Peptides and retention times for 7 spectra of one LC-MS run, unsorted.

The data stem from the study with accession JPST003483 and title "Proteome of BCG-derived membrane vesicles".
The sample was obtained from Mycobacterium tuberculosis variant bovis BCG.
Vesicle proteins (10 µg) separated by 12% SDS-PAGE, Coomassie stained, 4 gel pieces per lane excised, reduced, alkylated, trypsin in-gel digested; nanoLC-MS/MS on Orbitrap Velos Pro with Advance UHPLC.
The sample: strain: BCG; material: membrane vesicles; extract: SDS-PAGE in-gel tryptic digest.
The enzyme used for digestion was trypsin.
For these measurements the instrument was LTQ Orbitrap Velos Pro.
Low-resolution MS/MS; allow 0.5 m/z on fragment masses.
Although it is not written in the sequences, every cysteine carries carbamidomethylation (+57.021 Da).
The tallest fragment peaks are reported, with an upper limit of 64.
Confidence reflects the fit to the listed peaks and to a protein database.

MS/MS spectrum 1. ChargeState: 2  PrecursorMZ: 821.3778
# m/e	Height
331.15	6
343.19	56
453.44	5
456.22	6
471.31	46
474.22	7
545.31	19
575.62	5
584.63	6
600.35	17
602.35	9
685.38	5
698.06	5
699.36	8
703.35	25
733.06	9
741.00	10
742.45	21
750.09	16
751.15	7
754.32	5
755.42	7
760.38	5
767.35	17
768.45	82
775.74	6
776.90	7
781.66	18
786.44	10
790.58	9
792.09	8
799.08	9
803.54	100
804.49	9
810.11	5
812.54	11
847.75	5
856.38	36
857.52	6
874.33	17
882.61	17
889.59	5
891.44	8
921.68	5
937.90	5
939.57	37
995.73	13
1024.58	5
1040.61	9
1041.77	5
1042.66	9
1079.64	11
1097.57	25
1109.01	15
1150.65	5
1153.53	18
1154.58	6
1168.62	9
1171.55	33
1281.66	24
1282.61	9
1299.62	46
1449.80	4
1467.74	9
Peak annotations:
ion	m/z
y3 +PAR	343.19
y4 +Q	471.31
y5 +E	600.35
y7 +PA	768.45
y8 +N	882.61
y9 +G	939.57
y10 +T	1040.61
y11 +G	1097.57
y12 +A	1168.62
y14^2 +ND	699.36
y15^2 +T	750.09
b4	474.22
b5 +A	545.31
b6 +G	602.35
b7 +T	703.35
b8 +G	760.38
b9 +N	874.33
b12 +PAE	1171.55
b13 +Q	1299.62
b15 +PA	1467.74
y4-H2O	453.44
y11-H2O	1079.64
y12-H2O	1150.65
y15-H2O^2	741.00
b4-H2O	456.22
b7-H2O	685.38
b8-H2O	742.45
b9-H2O	856.38
b11-H2O	1024.58
b12-H2O	1153.53
b13-H2O	1281.66
b15-H2O	1449.80
a3	331.15
precursor-H2O^2	812.54
y10 isotope	1041.77
Hits:
1. [+42.0106]-TTNDAGTGNPAEQPAR: secure
RT (min): 20.5

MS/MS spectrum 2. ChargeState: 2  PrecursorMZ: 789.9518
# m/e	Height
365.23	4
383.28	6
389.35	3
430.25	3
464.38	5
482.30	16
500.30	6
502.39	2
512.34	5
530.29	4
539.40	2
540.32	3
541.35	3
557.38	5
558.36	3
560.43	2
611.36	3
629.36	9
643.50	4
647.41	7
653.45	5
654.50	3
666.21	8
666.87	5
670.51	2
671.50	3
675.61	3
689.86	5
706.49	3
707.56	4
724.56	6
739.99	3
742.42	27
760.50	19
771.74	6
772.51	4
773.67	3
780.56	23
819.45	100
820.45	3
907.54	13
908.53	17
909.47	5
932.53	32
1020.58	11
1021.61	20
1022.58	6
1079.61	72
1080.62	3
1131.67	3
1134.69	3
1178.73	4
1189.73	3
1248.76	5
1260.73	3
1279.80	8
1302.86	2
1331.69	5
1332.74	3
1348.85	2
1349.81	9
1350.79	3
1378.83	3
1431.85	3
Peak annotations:
ion	m/z
y4	430.25
y7 +PEY	819.45
y8 +I	932.53
y9 +F	1079.61
y9^2	540.32
y10 +V	1178.73
y11 +T	1279.80
y12 +V	1378.83
y12^2	689.86
b5	500.30
b6 +F	647.41
b7 +I	760.50
b11	1248.76
b4-H2O	383.28
b5-H2O	482.30
b6-H2O	629.36
b7-H2O	742.42
b10-H2O	1131.67
y7 isotope	820.45
y9 isotope	1080.62
Hits:
1. TVVTVFIPEYVVGR: secure
RT (min): 38.0

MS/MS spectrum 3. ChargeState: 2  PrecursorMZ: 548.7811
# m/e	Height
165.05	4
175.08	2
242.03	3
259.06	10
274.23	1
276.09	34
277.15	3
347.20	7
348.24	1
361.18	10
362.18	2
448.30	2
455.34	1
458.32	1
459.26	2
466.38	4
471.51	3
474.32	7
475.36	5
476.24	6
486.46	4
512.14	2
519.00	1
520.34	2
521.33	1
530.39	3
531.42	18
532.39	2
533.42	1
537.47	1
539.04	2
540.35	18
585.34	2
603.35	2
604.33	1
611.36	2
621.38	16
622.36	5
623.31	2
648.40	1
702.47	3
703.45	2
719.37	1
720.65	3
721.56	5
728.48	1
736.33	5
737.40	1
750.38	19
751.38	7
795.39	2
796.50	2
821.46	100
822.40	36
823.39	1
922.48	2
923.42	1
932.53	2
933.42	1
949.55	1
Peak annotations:
ion	m/z
y2 +WR	361.18
y3 +L	474.32
y4 +F	621.38
y5 +E	750.38
y6 +A	821.46
b2 +FQ	276.09
b3 +A	347.20
b4 +E	476.24
b5 +F	623.31
b6 +L	736.33
b7 +W	922.48
y7-NH3	932.53
b2-NH3	259.06
b4-NH3	459.26
y2 isotope	362.18
y4 isotope	622.36
b6 isotope	737.40
y5 isotope	751.38
y6 isotope	822.40
b7 isotope	923.42
y7-NH3 isotope	933.42
Hits:
1. FQAEFLWR: secure
RT (min): 36.2

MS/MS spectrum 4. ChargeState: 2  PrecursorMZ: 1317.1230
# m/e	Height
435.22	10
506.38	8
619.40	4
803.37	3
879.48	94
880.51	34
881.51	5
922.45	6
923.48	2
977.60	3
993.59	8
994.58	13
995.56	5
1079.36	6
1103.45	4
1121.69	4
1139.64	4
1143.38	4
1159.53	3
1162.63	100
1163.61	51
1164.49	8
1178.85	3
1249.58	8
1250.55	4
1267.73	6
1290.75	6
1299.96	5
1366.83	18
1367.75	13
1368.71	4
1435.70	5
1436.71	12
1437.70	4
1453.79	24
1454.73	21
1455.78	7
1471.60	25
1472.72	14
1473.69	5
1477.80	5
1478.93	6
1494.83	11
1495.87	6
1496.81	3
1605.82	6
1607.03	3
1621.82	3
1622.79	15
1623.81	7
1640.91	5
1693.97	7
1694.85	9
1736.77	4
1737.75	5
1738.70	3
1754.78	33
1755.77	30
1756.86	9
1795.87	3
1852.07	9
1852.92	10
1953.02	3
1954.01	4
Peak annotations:
ion	m/z
y3 +PYR	435.22
y4 +A	506.38
y5 +L	619.40
y7 +PY	879.48
y10 +PAD	1162.63
y12 +GF	1366.83
y13 +Q	1494.83
y15 +AQ	1693.97
y18 +TGT	1953.02
y20^2 +FG	1079.36
y21^2 +Q	1143.38
y22^2 +A	1178.85
b12	1139.64
b13 +Q	1267.73
b15 +GF	1471.60
b18 +PAD	1754.78
y13-NH3	1477.80
y14-NH3	1605.82
b10-H2O	922.45
b11-H2O	993.59
b12-H2O	1121.69
b13-H2O	1249.58
b15-H2O	1453.79
b17-H2O	1621.82
b18-H2O	1736.77
b18-NH3	1737.75
y8 or b11-NH3	994.58
y14 or b17-NH3	1622.79
y17 or b19	1852.07
y7 isotope	880.51
y10 isotope	1163.61
y12 isotope	1367.75
b15 isotope	1472.72
y13-NH3 isotope	1478.93
y13 isotope	1495.87
y15 isotope	1694.85
b18-NH3 isotope	1738.70
b18 isotope	1755.77
y18 isotope	1954.01
Hits:
1. GGYAQFGTGTAQQGFPADPYLAPYR: secure
RT (min): 35.2

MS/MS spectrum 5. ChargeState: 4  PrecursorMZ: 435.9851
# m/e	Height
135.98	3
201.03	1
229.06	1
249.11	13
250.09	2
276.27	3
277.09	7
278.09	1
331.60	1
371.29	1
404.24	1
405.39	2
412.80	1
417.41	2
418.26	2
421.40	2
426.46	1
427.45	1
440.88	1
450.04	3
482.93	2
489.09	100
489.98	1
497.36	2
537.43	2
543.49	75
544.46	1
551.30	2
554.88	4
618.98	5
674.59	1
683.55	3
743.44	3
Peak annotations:
ion	m/z
y4^2	276.27
y8^2	497.36
y9^2 +D	554.88
y10^2 +K	618.98
y11^2 +E	683.55
y12^3 +V	489.09
y13^3 +Y	543.49
b2 +IY	277.09
a2	249.11
imm Y	135.98
Hits:
1. IYVEKDIAEEFTRK: secure
RT (min): 29.9

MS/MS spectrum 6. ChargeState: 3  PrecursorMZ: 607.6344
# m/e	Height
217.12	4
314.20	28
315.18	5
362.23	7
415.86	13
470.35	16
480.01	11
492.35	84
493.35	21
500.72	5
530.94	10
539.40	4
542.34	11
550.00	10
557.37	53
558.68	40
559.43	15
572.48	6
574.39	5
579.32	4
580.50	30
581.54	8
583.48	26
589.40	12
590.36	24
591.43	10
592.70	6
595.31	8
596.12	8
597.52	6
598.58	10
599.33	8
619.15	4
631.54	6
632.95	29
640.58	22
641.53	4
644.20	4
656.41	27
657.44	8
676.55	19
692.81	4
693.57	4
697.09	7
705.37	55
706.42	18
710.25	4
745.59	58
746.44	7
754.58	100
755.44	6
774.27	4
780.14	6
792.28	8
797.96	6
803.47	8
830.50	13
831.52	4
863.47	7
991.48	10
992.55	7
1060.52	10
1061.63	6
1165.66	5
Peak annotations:
ion	m/z
y6	705.37
y7 +S	792.28
y10 +VNC	1165.66
y10^2	583.48
y12^2 +RA	697.09
b6	656.41
b10^2	558.68
a5	557.37
b10-H2O^2 or b15^3	550.00
b6 isotope	657.44
y6 isotope	706.42
Hits:
1. MPTVRAVNCSSERASR: secure
RT (min): 28.6

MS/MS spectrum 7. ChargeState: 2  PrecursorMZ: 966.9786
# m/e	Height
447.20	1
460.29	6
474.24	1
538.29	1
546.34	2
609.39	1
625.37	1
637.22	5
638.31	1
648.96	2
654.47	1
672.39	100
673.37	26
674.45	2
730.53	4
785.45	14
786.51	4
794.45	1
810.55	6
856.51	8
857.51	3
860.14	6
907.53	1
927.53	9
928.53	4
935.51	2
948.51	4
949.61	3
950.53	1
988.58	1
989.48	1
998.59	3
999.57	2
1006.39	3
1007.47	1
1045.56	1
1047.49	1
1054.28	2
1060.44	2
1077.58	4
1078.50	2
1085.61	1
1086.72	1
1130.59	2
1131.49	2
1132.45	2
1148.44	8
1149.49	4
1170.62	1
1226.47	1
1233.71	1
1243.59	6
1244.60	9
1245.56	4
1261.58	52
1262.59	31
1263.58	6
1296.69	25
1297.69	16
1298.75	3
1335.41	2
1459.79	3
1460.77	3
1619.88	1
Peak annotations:
ion	m/z
y4	460.29
y6 +PD	672.39
y7 +I	785.45
y8 +A	856.51
y9 +A	927.53
y10 +A	998.59
y13 +PNS	1296.69
y13^2	648.96
y14 +Y	1459.79
y14^2	730.53
y15^2 +C	810.55
y16^2 +V	860.14
b5	637.22
b9	1006.39
b10 +A	1077.58
b11 +A	1148.44
b12 +I	1261.58
b11-NH3	1131.49
b12-H2O	1243.59
b12-NH3	1244.60
b5 isotope	638.31
y6 isotope	673.37
y7 isotope	786.51
y8 isotope	857.51
y9 isotope	928.53
y10 isotope	999.57
b9 isotope	1007.47
b10 isotope	1078.50
b11-NH3 isotope	1132.45
b11 isotope	1149.49
b12-NH3 isotope	1245.56
b12 isotope	1262.59
y13 isotope	1297.69
y14 isotope	1460.77
Hits:
1. DVVCYPNSAAAIPDATLR: secure
RT (min): 31.4